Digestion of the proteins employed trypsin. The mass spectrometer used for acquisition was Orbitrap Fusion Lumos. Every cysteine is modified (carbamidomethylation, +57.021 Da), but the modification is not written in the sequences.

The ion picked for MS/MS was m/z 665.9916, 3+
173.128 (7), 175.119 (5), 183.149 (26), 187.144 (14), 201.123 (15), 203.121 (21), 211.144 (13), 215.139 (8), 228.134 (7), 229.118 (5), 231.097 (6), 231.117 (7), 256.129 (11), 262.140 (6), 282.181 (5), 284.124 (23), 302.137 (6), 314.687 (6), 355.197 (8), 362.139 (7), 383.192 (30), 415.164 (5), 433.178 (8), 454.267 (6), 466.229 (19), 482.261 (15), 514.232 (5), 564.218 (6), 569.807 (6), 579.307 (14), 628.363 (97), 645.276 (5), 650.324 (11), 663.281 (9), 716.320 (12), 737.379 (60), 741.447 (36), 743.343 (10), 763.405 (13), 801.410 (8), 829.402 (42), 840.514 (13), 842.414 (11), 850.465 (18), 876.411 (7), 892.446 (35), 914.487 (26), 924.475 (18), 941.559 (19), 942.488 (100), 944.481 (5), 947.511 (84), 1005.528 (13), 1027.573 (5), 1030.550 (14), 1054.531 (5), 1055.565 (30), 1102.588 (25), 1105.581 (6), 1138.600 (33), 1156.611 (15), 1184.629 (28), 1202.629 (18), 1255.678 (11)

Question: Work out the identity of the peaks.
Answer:
y_2: 262.14
y_4: 466.23
y_5: 579.31
y_7: 737.38
y_8: 850.47
y_9: 947.51
y_11: 1105.58
y_12: 1202.63
b_2: 231.12
b_6: 663.28
y_10-H2O: 1030.55
y_12-H2O: 1184.63
b_5-H2O: 514.23
b_6-H2O: 645.28
a_2: 203.12
int(PGT): 256.13
int(PIA): 282.18
int(TEM): 362.14

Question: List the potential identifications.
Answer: VMATEMMPGTPIASLGFDK
Assignment confidence: confident
Probably co-isolated: TLDDRDLLITVLPGEVVK, charge 3, m/z 666.05; its peaks: b_2 215.14, y_6 628.36, b_6 716.32, y_7 741.45, b_7 829.40, y_8 840.51, y_9 941.56, b_8 942.49, b_9 1055.57, b_10 1156.61, b_11 1255.68